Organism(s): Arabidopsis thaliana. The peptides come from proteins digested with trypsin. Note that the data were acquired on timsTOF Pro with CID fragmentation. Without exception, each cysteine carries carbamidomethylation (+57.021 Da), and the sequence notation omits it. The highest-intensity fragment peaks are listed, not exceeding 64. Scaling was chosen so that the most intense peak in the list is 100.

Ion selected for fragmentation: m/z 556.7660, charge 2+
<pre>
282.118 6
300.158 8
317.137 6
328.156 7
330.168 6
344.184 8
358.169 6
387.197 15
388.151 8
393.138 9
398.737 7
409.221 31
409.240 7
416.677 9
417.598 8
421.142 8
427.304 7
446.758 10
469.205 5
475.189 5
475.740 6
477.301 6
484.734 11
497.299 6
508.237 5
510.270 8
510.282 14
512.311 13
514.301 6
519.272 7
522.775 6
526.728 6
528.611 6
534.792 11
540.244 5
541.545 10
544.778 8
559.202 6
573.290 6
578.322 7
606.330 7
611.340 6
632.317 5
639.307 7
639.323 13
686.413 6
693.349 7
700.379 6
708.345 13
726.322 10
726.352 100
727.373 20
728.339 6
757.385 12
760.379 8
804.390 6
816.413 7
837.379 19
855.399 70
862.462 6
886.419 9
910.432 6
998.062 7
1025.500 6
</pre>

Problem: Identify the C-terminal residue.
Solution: Arginine, R.

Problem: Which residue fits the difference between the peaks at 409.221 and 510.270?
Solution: The match is threonine (T): gap 101.049, residue mass 101.048.

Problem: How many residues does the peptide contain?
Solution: Residue count: 10.

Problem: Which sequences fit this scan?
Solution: SGLESETFSR [very high]

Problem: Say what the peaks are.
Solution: y6 at 726.352, y7 at 855.399, y3 at 409.221, y7-H2O at 837.379, b4 at 387.197, y6-H2O at 708.345, y8++ at 484.734, int. GLE at 300.158, y4 at 510.270, y5 at 639.307, int. LES at 330.168, y8-H2O++ at 475.740, y9 at 1025.500

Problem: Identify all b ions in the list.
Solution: b4.

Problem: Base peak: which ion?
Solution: The signal at m/z 726.352 corresponds to y6, namely the last 6 residues (SETFSR), charge 1+.

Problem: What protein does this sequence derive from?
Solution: Cellulose synthase A catalytic subunit 5 [UDP-forming] (CESA5, Q8L778), residues 118 to 127 (other genes whose proteins hold it: 2).